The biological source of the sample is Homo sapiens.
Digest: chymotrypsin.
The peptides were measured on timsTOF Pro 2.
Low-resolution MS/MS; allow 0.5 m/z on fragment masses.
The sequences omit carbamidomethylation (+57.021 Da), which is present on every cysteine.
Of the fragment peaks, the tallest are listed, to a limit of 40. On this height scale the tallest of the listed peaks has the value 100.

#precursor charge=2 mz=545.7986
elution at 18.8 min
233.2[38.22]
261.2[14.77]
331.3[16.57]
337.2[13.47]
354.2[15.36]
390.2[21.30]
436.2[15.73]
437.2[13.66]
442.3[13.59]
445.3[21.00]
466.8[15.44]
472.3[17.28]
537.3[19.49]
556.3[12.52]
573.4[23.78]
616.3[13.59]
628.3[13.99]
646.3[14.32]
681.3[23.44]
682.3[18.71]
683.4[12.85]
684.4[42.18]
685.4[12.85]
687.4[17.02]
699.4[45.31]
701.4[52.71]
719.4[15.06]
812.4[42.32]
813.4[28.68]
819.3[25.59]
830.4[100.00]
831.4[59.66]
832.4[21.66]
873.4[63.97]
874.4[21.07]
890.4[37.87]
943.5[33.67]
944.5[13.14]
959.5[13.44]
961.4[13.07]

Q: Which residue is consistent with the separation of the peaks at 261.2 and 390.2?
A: It works out to 129.0, which fits glutamate (E) (residue mass 129.0).

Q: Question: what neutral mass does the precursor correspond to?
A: 1089.583 Da, found by subtracting 1.00728 from the m/z and multiplying the difference by 2.

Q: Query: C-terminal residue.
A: It is leucine or isoleucine (L/I).

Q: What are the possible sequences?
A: FLEQQNKAL
How sure: confident, 99%

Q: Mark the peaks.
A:
a2 233.2
b2 261.2
y3 331.3
b3 390.2
y4 445.3
y8^2+ 472.3
y5-NH3 556.3
y5 573.4
b5-H2O 628.3
b5 646.3
y6-NH3 684.4
y6-NH3 isotope 685.4
y6 701.4
y7 830.4
y7 isotope 831.4
y8 943.5
y8 isotope 944.5
b8 959.5

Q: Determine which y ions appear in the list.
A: y3, y4, y5, y6, y7 and y8.

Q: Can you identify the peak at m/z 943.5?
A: For m/z 943.5, the assignment is y8: the last 8 residues (LEQQNKAL), charge 1+.